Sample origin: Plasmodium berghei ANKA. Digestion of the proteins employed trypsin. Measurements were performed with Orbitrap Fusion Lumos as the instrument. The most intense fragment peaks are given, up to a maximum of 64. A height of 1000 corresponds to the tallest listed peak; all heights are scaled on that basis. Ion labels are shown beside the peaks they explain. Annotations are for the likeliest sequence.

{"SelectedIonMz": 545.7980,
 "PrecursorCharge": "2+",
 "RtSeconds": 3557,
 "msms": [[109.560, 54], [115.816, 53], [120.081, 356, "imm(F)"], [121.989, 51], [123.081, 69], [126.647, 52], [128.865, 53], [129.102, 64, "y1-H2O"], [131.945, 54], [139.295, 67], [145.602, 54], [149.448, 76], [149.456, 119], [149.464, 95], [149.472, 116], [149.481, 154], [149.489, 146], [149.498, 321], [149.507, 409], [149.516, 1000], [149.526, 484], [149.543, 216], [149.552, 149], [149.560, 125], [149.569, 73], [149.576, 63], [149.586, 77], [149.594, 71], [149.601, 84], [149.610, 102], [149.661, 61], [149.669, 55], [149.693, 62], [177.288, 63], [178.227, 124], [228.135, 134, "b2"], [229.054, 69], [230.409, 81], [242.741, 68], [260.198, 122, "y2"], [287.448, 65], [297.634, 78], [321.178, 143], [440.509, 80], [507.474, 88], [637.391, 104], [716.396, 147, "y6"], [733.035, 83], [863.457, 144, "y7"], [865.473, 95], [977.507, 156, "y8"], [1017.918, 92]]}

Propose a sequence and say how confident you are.
INFNLNDIK (near certain)

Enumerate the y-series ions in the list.
y2, y6, y7 and y8.